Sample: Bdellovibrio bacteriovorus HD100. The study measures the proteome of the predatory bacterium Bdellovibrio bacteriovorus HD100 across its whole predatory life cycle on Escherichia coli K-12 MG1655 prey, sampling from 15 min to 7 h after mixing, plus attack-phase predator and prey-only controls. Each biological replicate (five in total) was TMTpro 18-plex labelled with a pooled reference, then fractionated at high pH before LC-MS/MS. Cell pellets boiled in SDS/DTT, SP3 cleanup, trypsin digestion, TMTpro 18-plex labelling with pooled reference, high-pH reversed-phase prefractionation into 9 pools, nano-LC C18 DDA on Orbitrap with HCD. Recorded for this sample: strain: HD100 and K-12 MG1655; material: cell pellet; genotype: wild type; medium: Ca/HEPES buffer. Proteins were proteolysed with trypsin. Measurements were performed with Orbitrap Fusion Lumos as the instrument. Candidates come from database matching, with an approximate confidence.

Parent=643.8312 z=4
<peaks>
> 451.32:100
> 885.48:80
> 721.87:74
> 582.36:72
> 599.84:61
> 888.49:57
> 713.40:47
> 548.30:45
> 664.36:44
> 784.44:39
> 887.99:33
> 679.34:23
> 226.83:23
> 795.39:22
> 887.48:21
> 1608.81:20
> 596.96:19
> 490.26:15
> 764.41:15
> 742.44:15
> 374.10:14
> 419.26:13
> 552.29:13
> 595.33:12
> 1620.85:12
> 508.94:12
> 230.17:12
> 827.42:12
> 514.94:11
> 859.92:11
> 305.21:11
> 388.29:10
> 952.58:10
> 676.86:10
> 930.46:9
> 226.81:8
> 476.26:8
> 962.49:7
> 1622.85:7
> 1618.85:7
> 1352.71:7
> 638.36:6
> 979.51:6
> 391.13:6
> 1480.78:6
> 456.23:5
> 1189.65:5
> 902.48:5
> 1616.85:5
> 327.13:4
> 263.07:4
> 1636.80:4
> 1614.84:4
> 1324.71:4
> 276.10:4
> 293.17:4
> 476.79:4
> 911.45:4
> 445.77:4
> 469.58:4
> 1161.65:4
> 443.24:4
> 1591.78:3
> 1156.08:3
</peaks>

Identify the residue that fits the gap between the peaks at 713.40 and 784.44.
Taking the difference yields 71.04, in agreement with alanine (A), residue mass 71.04.

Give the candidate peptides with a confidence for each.
[TMTpro]-NEMSK[TMTpro]EDM[Oxidation]QAAMMK[TMTpro]
Confidence in the match: confident, 99%

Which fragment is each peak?
int DM[Oxidation]	263.07
int M[Oxidation]Q	276.10
intact tag	305.21
int DM[Oxidation]Q	391.13
b1	419.26
y1	451.32
b2	548.30
y2	582.36
b5++	599.84
b6++	664.36
b3	679.34
y3	713.40
b7++	721.87
int SK[TMTpro]ED	764.41
y4	784.44
b8++	795.39
b11++	930.46

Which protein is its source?
Peptidyl-prolyl cis-trans isomerase (fkpA, Q6MK44), residues 69 to 82.